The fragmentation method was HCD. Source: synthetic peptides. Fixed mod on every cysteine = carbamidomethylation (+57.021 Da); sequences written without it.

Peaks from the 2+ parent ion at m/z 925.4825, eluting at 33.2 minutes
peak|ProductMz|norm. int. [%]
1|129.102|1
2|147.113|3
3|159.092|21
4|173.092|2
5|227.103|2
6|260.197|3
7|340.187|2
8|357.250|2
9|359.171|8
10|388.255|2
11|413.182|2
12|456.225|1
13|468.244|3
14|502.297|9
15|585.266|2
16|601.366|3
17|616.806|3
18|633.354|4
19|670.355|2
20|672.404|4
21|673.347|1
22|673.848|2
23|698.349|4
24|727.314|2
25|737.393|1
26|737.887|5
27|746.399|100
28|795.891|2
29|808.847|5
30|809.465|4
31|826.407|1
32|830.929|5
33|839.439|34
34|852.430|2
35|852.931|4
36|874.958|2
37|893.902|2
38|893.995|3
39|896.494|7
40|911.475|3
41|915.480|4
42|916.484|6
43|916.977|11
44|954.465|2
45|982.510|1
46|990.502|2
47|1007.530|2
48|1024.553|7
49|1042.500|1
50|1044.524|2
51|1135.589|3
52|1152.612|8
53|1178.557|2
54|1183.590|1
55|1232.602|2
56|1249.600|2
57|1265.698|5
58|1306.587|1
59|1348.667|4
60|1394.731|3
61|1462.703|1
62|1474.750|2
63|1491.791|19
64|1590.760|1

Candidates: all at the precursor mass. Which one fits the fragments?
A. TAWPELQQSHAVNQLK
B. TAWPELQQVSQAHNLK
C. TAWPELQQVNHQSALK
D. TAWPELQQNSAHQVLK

The answer is A, TAWPELQQSHAVNQLK. Ion matches (b and y): 31 for A, 22 for B, 22 for C and 22 for D.

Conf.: high
Fragment ions:
ion	m/z
y1-H2O	129.10
y1	147.11
imm(W)	159.09
b2	173.09
internal PE	227.10
y2	260.20
internal PEL	340.19
b3	359.17
y3	388.26
internal WPE	413.18
b4	456.23
internal PELQ	468.24
y4	502.30
b5	585.27
y5	601.37
y11^2	633.35
a6	670.36
y6	672.40
b6	698.35
y13-H2O^2	737.39
y13-NH3^2	737.89
y13^2	746.40
b14^2	795.89
y7	809.47
b7	826.41
y14-NH3^2	830.93
y14^2	839.44
b15^2	852.43
b15^2 isotope	852.93
y15^2	874.96
y8	896.49
prec-H2O^2	916.48
prec-NH3^2	916.98
b8	954.47
y9-NH3	1007.53
y9	1024.55
y10-NH3	1135.59
y10	1152.61
b10	1178.56
b11	1249.60
y11	1265.70
b12	1348.67
y12	1394.73
b13	1462.70
y13	1491.79
b14	1590.76